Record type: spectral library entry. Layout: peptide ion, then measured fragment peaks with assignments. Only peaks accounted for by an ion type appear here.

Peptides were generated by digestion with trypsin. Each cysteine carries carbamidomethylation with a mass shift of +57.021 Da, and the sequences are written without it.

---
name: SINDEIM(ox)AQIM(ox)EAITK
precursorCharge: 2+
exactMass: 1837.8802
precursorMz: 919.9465
mzs: [248.158, 430.193, 432.276, 531.235, 541.223, 542.213, 559.234, 561.322, 644.321, 672.313, 708.357, 757.441, 762.865, 819.339, 821.451, 872.365, 890.378, 949.508, 1020.539, 1167.570, 1638.777, 1838.886]
intensities: [51, 22, 64, 35, 62, 58, 180, 61, 30, 75, 126, 27, 44, 38, 24, 52, 23, 53, 47, 81, 119, 1000]
assignment: ["y2", "b4", "y4", "a5", "b5-H2O", "b5-NH3", "b5", "y5", "a6", "b6", "y6", "y7-CH4SO", "y13++", "b7", "y7", "b8-H2O", "b8", "y8", "y9", "y10", "y14", "p"]
Reliability: near certain

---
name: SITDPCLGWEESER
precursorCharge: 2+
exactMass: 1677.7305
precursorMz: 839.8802
mzs: [201.127, 302.167, 391.192, 417.188, 520.233, 631.770, 656.267, 674.277, 739.813, 787.357, 787.845, 817.344, 835.352, 875.357, 892.385, 1005.446, 1262.538, 1377.560]
intensities: [105, 105, 79, 263, 132, 1000, 138, 177, 473, 184, 99, 86, 198, 82, 320, 154, 272, 557]
assignment: ["b2", "b3", "y3", "b4", "y4", "y10++", "b6-H2O", "b6", "y12++", "b7", "y13-NH3++", "y6-H2O", "y6", "y7-NH3", "y7", "y8", "y10", "y11"]
Reliability: very likely